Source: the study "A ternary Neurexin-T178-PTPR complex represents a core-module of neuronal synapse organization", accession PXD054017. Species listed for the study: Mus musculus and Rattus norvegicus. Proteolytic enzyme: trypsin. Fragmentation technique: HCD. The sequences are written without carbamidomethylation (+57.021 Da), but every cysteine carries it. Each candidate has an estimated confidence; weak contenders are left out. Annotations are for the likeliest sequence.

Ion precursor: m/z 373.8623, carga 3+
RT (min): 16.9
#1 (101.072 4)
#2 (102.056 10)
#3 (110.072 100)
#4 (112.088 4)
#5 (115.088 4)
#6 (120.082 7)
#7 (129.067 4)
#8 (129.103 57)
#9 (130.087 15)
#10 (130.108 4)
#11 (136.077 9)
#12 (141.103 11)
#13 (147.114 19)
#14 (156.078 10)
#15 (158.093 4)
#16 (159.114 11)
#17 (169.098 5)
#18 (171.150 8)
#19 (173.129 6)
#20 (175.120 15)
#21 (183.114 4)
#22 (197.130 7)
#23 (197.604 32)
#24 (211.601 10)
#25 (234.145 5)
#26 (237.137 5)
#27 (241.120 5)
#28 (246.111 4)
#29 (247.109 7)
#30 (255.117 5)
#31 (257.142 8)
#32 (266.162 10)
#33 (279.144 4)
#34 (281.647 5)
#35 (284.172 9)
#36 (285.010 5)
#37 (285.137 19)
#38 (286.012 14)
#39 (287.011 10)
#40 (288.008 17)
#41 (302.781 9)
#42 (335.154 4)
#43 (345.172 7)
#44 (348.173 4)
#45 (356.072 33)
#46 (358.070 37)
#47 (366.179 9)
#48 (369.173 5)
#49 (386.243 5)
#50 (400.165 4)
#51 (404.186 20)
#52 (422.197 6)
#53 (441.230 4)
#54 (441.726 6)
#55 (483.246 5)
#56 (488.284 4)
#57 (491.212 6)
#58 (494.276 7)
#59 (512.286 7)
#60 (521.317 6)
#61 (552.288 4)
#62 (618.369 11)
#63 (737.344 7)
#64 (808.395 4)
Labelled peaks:
147.114  y1+
284.172  y2+
512.286  y4+
285.137  b2+
422.197  b3+
211.601  b3++
255.117  b4++
737.344  b6+
369.173  b6++
129.103  y1-H2O+
130.087  y1-NH3+
266.162  y2-H2O+
494.276  y4-H2O+
483.246  y8-NH3++
404.186  b3-H2O+
491.212  b4-H2O+
246.111  b4-H2O++
257.142  a2+
366.179  internal EVH
102.056  imm E
110.072  imm H
120.082  imm F
130.108  y1-H2O+ isotope
Possible identities:
- HFHSVEVHK, very high
Elemental formula: C51H74N16O13; Precursor mass error: +2.6 ppm; Intensity explained: 50%; Bond coverage: 7 of 8; Precursor neutral mass: 1118.565 Da; Residues whose order the peaks leave open: H1-F2